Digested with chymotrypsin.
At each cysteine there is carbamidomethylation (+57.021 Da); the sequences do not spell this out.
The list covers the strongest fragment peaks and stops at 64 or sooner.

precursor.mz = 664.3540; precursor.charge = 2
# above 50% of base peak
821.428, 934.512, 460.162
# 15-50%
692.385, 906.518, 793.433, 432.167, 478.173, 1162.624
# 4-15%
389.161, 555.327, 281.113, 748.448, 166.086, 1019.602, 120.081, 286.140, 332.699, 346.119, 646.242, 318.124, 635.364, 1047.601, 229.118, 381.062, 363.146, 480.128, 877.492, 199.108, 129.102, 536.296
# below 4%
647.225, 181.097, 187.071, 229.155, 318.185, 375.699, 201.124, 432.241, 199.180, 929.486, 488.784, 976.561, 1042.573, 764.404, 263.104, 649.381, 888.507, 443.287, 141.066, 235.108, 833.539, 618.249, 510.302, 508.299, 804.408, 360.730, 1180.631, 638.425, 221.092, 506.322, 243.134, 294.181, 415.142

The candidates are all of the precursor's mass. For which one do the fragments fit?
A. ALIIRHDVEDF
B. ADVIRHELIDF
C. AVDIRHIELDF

Candidate B.

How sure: 99%
Peak annotations:
- y1, 166.086
- y2, 281.113
- y7, 929.486
- y8, 1042.573
- b2, 187.071
- b3, 286.140
- b5, 555.327
- b6, 692.385
- b7, 821.428
- b8, 934.512
- b9, 1047.601
- b10, 1162.624
- y2-H2O, 263.104
- b7-NH3, 804.408
- a7, 793.433
- a8, 906.518
- a9, 1019.602
- internal-ID-CO, 201.124
- internal-ID, 229.118
- internal-EL, 243.134
- internal-VIRH, 506.322
- internal-IRHE, 536.296
- imm(F), 120.081